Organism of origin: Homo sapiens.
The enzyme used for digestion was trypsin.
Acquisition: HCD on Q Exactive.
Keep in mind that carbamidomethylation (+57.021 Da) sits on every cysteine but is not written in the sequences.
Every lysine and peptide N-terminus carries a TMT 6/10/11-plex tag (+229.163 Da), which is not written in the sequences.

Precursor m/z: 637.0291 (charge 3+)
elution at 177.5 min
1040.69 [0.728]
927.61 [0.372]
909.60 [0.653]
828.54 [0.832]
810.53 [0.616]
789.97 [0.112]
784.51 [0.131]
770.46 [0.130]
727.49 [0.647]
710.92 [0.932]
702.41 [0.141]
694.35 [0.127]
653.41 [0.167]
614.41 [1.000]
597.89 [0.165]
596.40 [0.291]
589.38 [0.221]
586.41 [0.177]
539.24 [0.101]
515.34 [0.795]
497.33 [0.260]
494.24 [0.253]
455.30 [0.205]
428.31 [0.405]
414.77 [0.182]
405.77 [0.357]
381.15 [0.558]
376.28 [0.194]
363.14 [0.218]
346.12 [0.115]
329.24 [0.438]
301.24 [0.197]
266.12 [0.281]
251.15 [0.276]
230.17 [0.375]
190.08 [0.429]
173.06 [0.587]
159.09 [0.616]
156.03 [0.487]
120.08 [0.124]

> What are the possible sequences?
VVSVLTVLHQDWLNG
ID confidence: 99%

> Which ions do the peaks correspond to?
imm. W	159.09
y2-NH3	173.06
y2	190.08
tag ion	230.17
internal LH	251.15
internal HQ	266.12
a1	301.24
b1	329.24
internal HQD	381.15
b2	428.31
internal LHQD	494.24
b3-H2O	497.33
b3	515.34
a4	586.41
b9^2	589.38
b4-H2O	596.40
b4	614.41
b10^2	653.41
b11-NH3^2	702.41
b11^2	710.92
b5	727.49
b6-H2O	810.53
b6	828.54
b7-H2O	909.60
b7	927.61
b8	1040.69

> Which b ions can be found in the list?
b1, b2, b3, b4, b5, b6, b7, b8, b9, b10 and b11.